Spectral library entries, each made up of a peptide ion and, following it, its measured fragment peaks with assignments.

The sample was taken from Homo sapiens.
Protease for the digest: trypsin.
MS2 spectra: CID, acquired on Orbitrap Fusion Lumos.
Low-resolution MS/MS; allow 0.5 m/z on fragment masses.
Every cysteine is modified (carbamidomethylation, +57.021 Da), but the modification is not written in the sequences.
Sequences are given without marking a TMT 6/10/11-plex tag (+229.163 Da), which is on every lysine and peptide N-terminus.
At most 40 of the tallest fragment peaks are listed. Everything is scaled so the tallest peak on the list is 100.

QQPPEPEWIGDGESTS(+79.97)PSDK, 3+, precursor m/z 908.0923
376.30; 21 "y1" | 486.28; 77 "b2" | 497.91; 13 | 611.53; 32 | 668.05; 29 "b9^2" |
675.34; 84 "y4" | 676.51; 31 "y4+i" | 685.93; 15 "y11-H2O^2" | 694.95; 64 "y11^2" | 751.62; 24 "y12^2" |
809.34; 100 "b5" | 810.43; 43 "b5+i" | 827.70; 30 | 842.27; 44 "y5" | 843.30; 13 "y5+i" |
844.67; 35 "y13^2" | 847.18; 26 "b13^2" | 859.35; 13 | 863.73; 81 | 884.10; 22 |
890.48; 31 "b14^2" | 896.34; 71 | 932.30; 12 | 943.36; 20 "y6" | 948.59; 15 "y15-H2O^2" |
957.69; 86 "y15^2" | 966.71; 40 | 994.39; 14 | 1030.42; 42 "y7" | 1031.41; 13 "y7+i" |
1035.46; 34 "b7" | 1036.59; 20 "b7+i" | 1119.39; 57 "y18^2" | 1207.41; 12 | 1221.50; 24 "b8" |
1222.71; 19 | 1334.63; 49 "b9" | 1335.65; 45 "b9+i" | 1388.58; 15 "y11" | 1694.13; 14
Probability correct: 95%